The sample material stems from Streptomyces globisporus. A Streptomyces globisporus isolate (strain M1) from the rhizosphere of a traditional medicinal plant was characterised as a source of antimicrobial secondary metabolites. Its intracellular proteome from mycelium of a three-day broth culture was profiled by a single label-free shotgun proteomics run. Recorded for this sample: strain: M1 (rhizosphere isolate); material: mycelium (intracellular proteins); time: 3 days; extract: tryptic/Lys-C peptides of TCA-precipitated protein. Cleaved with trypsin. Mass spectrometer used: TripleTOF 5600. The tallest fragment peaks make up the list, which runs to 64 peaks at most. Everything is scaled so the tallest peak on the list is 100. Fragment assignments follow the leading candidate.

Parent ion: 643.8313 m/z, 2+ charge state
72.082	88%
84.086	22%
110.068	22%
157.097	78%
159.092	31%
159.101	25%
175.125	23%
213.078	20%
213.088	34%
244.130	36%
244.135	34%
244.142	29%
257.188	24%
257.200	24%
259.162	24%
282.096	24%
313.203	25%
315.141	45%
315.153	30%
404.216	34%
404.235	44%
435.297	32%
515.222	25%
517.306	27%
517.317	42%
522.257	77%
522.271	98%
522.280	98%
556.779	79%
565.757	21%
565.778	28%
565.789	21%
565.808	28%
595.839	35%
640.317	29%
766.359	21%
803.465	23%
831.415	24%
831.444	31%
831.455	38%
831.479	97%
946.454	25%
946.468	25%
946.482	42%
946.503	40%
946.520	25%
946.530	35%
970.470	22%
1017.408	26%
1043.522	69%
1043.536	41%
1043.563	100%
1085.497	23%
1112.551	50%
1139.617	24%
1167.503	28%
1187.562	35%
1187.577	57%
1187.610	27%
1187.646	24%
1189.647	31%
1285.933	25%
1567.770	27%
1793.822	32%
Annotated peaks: imm(V) 72.082, b2 157.097, imm(W) 159.092, b3 244.130, y3 404.235, y4 517.317, y8(2+) 522.271, y9-18(2+) 556.779, y9(2+) 565.789, y6 831.455, y7 946.482, y8 1043.536, y9-18 1112.551, y10 1187.577
Proposed sequence: VGSPDWQIWAK
Est. probability: 0.99
Modifications: none
Molecular formula: C61H87N15O16
Monoisotopic mass: 1285.6455 Da
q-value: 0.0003
Source protein: UvrABC system protein A (Q8GMI3)
Organism: Streptomyces globisporus
Observed mass: 1285.648 Da
Order not shown by the fragments: W6-Q7, W9-K11